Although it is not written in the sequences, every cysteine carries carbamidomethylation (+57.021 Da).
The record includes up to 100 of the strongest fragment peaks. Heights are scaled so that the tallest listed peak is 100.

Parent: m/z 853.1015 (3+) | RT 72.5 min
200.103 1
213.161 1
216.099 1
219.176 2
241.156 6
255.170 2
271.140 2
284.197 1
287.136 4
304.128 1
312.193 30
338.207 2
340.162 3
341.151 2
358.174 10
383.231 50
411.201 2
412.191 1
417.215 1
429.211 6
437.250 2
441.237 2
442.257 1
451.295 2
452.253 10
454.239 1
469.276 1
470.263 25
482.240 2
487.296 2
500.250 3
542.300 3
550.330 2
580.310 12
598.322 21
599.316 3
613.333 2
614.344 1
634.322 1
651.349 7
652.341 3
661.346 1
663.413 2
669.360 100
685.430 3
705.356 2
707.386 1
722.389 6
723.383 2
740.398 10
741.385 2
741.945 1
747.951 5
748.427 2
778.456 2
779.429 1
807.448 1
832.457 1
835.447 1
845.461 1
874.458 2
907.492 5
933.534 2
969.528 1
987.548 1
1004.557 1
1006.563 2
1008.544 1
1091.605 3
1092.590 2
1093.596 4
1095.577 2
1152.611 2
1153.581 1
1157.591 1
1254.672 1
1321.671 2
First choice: YSLTLWQAASDPMSVEDLLYVR, probability 0.90
Formula: C116H177N27O36S; Mass error: +10.0 ppm; Explained intensity: 7%; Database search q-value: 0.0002; Source protein: Protein FAM151A (FAM151A, Q8WW52); Species: Homo sapiens; Neutral mass: 2556.283 Da
Labelled peaks:
437.250,y3
550.330,y4
663.413,y5
778.456,y6
907.492,y7
454.239,y7++
1006.563,y8
1093.596,y9
1321.671,y11
661.346,y11++
652.341,y11-H2O++
874.458,b7-H2O

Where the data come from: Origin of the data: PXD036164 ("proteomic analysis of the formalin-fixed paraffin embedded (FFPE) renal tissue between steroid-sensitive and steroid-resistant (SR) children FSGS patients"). The biological material was derived from Homo sapiens. Sample conditions: material: kidney biopsy, formalin-fixed paraffin-embedded; clinical group: focal segmental glomerulosclerosis (children). Cleaved with trypsin. The instrument was Q Exactive HF, and the fragmentation method was HCD.